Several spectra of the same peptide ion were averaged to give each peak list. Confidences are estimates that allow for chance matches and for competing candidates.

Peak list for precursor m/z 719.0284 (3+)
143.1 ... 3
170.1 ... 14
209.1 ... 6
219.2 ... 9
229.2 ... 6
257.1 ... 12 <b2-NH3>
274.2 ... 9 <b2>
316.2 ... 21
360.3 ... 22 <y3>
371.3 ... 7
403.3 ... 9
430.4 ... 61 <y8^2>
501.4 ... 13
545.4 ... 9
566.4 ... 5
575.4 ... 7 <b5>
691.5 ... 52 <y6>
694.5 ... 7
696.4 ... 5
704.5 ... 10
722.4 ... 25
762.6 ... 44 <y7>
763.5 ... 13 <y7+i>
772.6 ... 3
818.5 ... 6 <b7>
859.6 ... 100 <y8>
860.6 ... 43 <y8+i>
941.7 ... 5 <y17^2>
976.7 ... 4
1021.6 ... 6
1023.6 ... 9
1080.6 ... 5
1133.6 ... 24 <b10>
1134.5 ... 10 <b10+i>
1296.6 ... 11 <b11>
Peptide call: WSTSIKDEEGYPAFALVNK, probability 90%
Calculated monoisotopic mass: 2154.0633 Da | Residues the ladder does not order: W1-S2, T3-I5, K6-D7, E8-G10, F14-L16, V17-K19

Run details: The sample originates from Zea mays. Fragmentation type: HCD. Low-resolution MS/MS; allow 0.5 m/z on fragment masses.